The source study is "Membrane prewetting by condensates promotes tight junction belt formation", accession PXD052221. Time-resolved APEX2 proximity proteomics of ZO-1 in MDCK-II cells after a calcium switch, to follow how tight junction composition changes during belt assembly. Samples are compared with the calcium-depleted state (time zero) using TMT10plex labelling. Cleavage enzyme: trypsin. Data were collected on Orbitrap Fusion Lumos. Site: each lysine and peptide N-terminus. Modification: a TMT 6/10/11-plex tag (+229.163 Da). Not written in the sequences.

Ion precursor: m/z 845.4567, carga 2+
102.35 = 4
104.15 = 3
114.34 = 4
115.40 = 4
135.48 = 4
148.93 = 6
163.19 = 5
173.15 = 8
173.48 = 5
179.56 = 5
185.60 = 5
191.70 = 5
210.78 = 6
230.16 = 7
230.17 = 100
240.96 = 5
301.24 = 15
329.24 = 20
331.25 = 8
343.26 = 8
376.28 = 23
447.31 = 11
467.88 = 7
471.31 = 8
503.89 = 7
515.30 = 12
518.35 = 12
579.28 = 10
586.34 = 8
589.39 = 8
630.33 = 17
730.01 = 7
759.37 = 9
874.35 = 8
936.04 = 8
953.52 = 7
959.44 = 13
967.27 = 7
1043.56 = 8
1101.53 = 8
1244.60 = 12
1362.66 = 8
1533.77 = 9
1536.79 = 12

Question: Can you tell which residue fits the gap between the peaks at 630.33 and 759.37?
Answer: Spacing 129.04 -> glutamate (E), residue mass 129.04.

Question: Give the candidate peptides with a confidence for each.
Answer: {"VADDEAEAAAAAK": "very strong, 99%"}

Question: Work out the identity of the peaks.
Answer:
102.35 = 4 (?)
104.15 = 3 (?)
114.34 = 4 (?)
115.40 = 4 (?)
135.48 = 4 (?)
148.93 = 6 (?)
163.19 = 5 (?)
173.15 = 8 (?)
173.48 = 5 (?)
179.56 = 5 (?)
185.60 = 5 (?)
191.70 = 5 (?)
210.78 = 6 (?)
230.16 = 7 (?)
230.17 = 100 (intact tag)
240.96 = 5 (?)
301.24 = 15 (a(1))
329.24 = 20 (b(1))
331.25 = 8 (?)
343.26 = 8 (?)
376.28 = 23 (y(1))
447.31 = 11 (y(2))
467.88 = 7 (?)
471.31 = 8 (?)
503.89 = 7 (?)
515.30 = 12 (b(3))
518.35 = 12 (y(3))
579.28 = 10 (?)
586.34 = 8 (?)
589.39 = 8 (y(4))
630.33 = 17 (b(4))
730.01 = 7 (?)
759.37 = 9 (b(5))
874.35 = 8 (?)
936.04 = 8 (?)
953.52 = 7 (?)
959.44 = 13 (b(7))
967.27 = 7 (?)
1043.56 = 8 (y(9)-17)
1101.53 = 8 (b(9))
1244.60 = 12 (?)
1362.66 = 8 (?)
1533.77 = 9 (?)
1536.79 = 12 (?)